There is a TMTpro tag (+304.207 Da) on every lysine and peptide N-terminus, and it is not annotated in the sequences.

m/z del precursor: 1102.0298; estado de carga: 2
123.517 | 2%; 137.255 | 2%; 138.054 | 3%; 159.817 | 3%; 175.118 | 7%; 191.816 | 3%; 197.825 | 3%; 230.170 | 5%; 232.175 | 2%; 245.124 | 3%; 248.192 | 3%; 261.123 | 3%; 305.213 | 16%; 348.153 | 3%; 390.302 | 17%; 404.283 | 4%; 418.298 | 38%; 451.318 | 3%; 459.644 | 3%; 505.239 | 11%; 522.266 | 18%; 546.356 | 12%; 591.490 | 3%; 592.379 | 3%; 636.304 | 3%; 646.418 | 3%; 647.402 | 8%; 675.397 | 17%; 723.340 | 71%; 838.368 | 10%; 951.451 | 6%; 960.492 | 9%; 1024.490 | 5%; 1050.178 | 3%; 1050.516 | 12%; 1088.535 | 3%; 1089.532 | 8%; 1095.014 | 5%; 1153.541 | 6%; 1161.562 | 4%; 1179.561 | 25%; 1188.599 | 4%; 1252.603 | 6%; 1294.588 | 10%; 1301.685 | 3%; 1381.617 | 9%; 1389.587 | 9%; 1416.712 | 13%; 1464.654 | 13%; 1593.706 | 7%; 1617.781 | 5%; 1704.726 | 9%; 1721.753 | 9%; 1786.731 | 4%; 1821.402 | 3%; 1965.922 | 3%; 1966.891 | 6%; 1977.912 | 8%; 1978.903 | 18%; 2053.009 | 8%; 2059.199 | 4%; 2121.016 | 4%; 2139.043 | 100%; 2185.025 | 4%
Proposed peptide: IQEM[Oxidation]SDEVLDSNPYSR
Probability correct: 99%
Mods: oxidation on M4; Bonds covered: 13 of 15; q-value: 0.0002; Protein match: Ubiquitin-like modifier-activating enzyme 5 (Uba5, Q8VE47); Location: 38-53
Ions assigned:
175.118: y1
245.124: y2-NH3
261.123: internal PY
305.213: tag ion
348.153: internal PYS
390.302: a1
418.298: b1
505.239: y4-NH3
522.266: y4
546.356: b2
636.304: y5
647.402: a3
675.397: b3
723.340: y6
838.368: y7
951.451: y8
960.492: b6-CH4SO
1024.490: b6
1050.516: y9
1089.532: b7-CH4SO
1153.541: b7
1179.561: y10
1188.599: b8-CH4SO
1252.603: b8
1294.588: y11
1301.685: b9-CH4SO
1381.617: y12
1416.712: b10-CH4SO
1464.654: y13-CH4SO
1593.706: y14-CH4SO
1617.781: b12-CH4SO
1721.753: y15-CH4SO

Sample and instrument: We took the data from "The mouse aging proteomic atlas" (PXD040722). The material is from Mus musculus. Experimental condition: strain: C57BL/6J; genotype: wild type; mixed in run: ages 6, 15, 24 and 30 months. Digest: trypsin. Run on Orbitrap Fusion Lumos.